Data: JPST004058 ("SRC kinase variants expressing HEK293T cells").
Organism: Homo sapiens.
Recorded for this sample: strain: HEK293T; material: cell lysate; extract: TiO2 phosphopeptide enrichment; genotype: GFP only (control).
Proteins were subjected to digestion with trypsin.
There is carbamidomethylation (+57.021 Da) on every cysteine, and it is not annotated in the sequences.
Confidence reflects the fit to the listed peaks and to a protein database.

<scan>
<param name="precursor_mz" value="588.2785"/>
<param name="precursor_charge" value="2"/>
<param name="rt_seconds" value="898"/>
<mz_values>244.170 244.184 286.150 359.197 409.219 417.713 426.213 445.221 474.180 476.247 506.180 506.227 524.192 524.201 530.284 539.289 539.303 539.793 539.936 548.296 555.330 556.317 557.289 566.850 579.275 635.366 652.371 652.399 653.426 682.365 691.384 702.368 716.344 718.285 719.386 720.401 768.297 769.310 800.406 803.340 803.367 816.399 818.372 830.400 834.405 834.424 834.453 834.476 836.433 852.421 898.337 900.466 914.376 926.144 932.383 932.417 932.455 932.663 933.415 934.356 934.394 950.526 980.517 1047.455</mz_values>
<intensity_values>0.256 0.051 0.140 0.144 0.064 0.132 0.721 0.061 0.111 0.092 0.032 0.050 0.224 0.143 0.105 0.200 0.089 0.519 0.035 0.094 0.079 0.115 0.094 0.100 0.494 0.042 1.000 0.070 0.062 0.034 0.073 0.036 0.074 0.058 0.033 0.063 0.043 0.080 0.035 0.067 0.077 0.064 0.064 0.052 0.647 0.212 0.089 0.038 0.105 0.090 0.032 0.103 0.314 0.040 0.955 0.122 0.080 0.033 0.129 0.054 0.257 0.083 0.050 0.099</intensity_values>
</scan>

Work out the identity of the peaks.
244.170 is y2 +PK, 359.197 is y3 +D, 652.371 is y6 +PPV, 286.150 is b2 +ER, 524.192 is b4 +GT[Phospho], 718.285 is b6 +PP, 932.383 is b8 +VD, 426.213 is b4-H3PO4, 506.180 is b4-H2O, 719.386 is b7-H3PO4, 834.405 is b8-H3PO4, 914.376 is b8-H2O, 417.713 is b8-H3PO4^2+, 506.227 is b9-H2O^2+, 539.289 is p-H3PO4^2+, 579.275 is p-H2O^2+

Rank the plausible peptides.
ERGT[Phospho]PPVDPK 99%

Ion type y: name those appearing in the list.
y2, y3 and y6.

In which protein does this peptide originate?
Protein PRRC2A (PRRC2A, P48634), residues 779 to 788.

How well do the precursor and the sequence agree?
Compared with the calculated m/z (588.2765), the error amounts to +3.5 ppm.